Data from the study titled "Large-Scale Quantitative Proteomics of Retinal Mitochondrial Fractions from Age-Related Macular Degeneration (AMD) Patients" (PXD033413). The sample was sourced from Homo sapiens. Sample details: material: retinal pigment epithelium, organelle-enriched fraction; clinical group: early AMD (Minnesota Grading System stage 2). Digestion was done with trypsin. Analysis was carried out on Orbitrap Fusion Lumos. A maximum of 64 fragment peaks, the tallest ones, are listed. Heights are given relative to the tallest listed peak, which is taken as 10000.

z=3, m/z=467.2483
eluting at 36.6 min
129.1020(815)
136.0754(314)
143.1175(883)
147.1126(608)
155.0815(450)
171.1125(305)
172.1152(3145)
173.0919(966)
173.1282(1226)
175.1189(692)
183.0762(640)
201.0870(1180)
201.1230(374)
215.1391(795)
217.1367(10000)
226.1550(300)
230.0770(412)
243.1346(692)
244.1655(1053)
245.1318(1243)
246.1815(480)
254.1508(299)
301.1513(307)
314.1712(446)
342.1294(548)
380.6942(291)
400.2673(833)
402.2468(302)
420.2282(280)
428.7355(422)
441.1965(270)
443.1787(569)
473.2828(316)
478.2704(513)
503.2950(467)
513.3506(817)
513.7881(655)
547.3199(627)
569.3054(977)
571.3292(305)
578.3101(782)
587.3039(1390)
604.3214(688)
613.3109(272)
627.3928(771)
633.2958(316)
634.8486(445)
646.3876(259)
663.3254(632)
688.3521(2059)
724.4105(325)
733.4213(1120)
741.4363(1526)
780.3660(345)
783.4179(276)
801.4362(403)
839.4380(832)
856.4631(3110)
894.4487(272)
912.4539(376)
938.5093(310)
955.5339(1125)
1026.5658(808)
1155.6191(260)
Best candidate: MIEAVDNNLRPK (confident, 99%)
Modifications: none
Monoisotopic mass: 1398.7289 Da
Organism: Homo sapiens
Measured neutral mass: 1398.723 Da
Order taken from the database: none
Explained peaks: y1-H2O = 129.1020, int(AV-CO) = 143.1175, y1 = 147.1126, int(AV) = 171.1125, int(EA-CO) = 173.0919, int(EA-H2O) = 183.0762, int(EA) = 201.0870, int(IE-CO) = 215.1391, a2 = 217.1367, y2-H2O = 226.1550, int(DN) = 230.0770, int(IE) = 243.1346, y2 = 244.1655, b2 = 245.1318, int(IEA) = 314.1712, y3 = 400.2673, y7^2 = 428.7355, y8^2 = 478.2704, y4 = 513.3506, y9^2 = 513.7881, y10-H2O^2 = 569.3054, y10^2 = 578.3101, y5 = 627.3928, y11^2 = 634.8486, y6-NH3 = 724.4105, y6 = 741.4363, y7-NH3 = 839.4380, y7 = 856.4631, y8-NH3 = 938.5093, y8 = 955.5339, y9 = 1026.5658, y10 = 1155.6191